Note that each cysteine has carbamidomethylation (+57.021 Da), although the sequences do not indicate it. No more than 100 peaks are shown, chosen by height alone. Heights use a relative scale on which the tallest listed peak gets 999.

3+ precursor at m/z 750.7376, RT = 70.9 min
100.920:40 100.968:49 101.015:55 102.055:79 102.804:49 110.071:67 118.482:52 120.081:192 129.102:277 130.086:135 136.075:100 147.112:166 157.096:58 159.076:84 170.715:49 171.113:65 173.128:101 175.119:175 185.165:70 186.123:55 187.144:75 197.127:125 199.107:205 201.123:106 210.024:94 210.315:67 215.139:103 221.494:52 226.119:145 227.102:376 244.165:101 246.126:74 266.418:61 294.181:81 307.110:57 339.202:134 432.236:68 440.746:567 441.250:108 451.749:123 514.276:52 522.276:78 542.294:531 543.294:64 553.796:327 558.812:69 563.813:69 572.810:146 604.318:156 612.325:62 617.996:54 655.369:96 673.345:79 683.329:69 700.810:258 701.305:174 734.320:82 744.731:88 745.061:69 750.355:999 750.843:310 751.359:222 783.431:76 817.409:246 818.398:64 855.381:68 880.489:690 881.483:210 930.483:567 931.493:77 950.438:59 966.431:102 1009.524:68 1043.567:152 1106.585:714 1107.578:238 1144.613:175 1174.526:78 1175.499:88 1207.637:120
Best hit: TGSGKLESGILTPEPQIPNSPK, 99%
Modifications: none
Elemental formula: C98H164N26O34
Theoretical neutral mass: 2249.1903 Da
Backbone bonds with an ion: 13 of 21
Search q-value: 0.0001
Protein match: UspA domain-containing protein (AXG93_2584s1430, A0A176VGL5)
Residues: 191-212
Organism: Marchantia polymorpha
Neutral mass: 2249.191 Da
Marked peaks: 147.112 y1, 244.165 y2, 542.294 y5, 655.369 y6, 783.431 y7, 880.489 y8, 440.746 y8(2+), 1009.524 y9, 1106.585 y10, 553.796 y10(2+), 1207.637 y11, 604.318 y11(2+), 159.076 b2, 673.345 b7, 817.409 b9, 930.483 b10, 1043.567 b11, 1144.613 b12, 572.810 b12(2+), 129.102 y1-18, 130.086 y1-17, 157.096 y3-18(2+), 432.236 y8-17(2+), 563.813 b12-18(2+), 612.325 b13-18(2+), 744.731 prec-18(3+), 171.113 internal GI, 186.123 internal GK, 187.144 internal LT-28, 197.127 internal LT-18, 199.107 internal TP, 215.139 internal LT, 226.119 internal PQ, 227.102 internal PE, 339.202 internal PQI, 102.055 imm(E), 441.250 y8(2+) iso1, 543.294 y5 iso1, 745.061 prec-18(3+) iso1, 931.493 b10 iso1

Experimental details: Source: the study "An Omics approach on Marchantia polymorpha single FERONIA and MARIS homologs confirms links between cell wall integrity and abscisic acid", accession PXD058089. Sample source (organism): Marchantia polymorpha. The sample: run type: fraction series; material: thallus with rhizoids; pooled conditions: Tak-1, Tak-2, Mpfer-1, Mpmri-1; extract: strong cation exchange fractionation; fraction: SCX fraction 7. Peptides were produced with trypsin as the protease. The instrument in this experiment was Q Exactive Plus; ions were fragmented by HCD.